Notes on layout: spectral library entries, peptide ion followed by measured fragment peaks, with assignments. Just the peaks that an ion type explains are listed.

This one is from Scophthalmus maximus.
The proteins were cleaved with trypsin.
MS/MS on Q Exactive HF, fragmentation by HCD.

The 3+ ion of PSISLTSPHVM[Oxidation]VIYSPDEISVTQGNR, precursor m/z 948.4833
110.071 162 H immonium
136.076 428 Y immonium
157.097 167 a2
175.119 193 y1
185.092 493 b2
280.166 277 b3-H2O
298.177 187 b3
385.208 175 b4
480.282 209 b5-H2O
575.290 300 y5
583.799 258 b11++
608.295 404 y11++
633.331 442 b12++
674.356 191 y6
689.877 317 b13++
761.389 640 y7
771.400 151 b14++
805.921 174 b15-H2O++
942.472 213 prec-H2O+++
1003.518 180 y9
1079.543 163 y19++
1123.052 198 y20++
1141.572 273 y21-CH4SO++
1173.566 199 y21++
1215.603 999 y11
1273.638 438 y23++
1302.619 424 y12
1330.182 287 y24++
1378.729 193 b13
1465.697 512 y13
1578.790 178 y14
1628.849 158 b15
Match probability: 95%

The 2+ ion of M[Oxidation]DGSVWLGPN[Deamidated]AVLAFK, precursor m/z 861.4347
120.081 258 F immonium
129.102 118 y1-H2O
130.087 76 y1-NH3
143.118 46 internal LG-CO
147.113 147 y1
159.091 120 W immonium
171.113 46 internal LG
199.072 50 b2-CH4SO
263.070 302 b2
294.182 75 y2
320.090 179 b3
365.219 88 y3
379.128 50 a4
389.112 188 b4-H2O
407.122 179 b4
478.199 84 a5
478.303 139 y4
488.180 202 b5-H2O
506.192 89 b5
628.275 70 b6-CH4SO
648.408 84 y6
674.266 61 b6-H2O
741.361 92 b7-CH4SO
805.353 116 b7
852.429 82 prec-H2O++
852.916 80 prec-NH3++
917.510 999 y9
1030.595 499 y10
1216.672 677 y11
1315.739 142 y12
1402.754 43 y13
1459.807 42 y14
Match probability: 95%

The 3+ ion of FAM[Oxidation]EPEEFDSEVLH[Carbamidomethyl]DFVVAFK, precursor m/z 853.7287
110.071 127 H immonium
120.081 634 F immonium
129.103 215 y1-H2O
130.087 112 y1-NH3
147.113 192 y1
191.119 140 a2
219.114 201 b2
294.181 289 y2
356.147 98 internal EPE
365.216 215 y3
366.148 354 b3
431.192 101 b4-CH4SO
464.287 114 y4
495.195 148 b4
825.452 84 y7
855.426 193 y14++
984.479 133 y16++
1019.544 121 y8
1024.486 86 y17-NH3++
1033.005 999 y17++
1088.516 204 y18-H2O++
1097.529 116 y18++
1132.616 107 y9
Match probability: 90%